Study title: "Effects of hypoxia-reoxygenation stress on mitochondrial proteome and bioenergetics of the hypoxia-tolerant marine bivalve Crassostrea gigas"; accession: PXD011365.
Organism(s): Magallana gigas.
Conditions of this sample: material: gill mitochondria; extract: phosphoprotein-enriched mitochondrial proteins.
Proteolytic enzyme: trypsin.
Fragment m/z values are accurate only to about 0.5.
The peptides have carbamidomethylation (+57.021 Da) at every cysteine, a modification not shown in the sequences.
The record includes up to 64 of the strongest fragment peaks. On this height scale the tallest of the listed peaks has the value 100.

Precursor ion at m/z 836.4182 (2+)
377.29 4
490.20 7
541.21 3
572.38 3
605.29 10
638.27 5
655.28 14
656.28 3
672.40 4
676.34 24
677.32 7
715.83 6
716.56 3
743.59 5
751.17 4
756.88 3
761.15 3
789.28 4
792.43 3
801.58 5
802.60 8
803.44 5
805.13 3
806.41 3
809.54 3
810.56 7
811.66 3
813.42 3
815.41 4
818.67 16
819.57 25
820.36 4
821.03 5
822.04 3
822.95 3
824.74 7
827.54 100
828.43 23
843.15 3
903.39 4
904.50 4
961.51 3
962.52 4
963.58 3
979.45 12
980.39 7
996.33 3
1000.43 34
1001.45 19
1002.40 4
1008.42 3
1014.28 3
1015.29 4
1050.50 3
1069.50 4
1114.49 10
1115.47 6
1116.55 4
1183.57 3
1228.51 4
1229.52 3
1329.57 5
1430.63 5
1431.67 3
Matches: {"QLTTNNPNIADLSDR": 0.99}
Mods: none
Molecular formula: C68H114N22O27
Calculated monoisotopic mass: 1670.8224 Da
Share of listed intensity explained: 59%
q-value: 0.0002
Precursor neutral mass: 1670.822 Da
Residues whose order the peaks leave open: Q1-L2, L12-R15
Fragment assignments: parent-H2O++ at 827.54, y9 at 1000.43, y6 at 676.34, y9 isotope at 1001.45, b6-NH3 at 655.28, b9-NH3 at 979.45, y10 at 1114.49, y5 at 605.29, y4 at 490.20, b9-NH3 isotope at 980.39, y6 isotope at 677.32, y13++ at 715.83, y10 isotope at 1115.47, y13 at 1430.63, y12 at 1329.57, y8 at 903.39, y7 at 789.28, y11 at 1228.51, b6 at 672.40, b6-NH3 isotope at 656.28, b5-NH3 at 541.21, b10-NH3 at 1050.50, y11 isotope at 1229.52, y13 isotope at 1431.67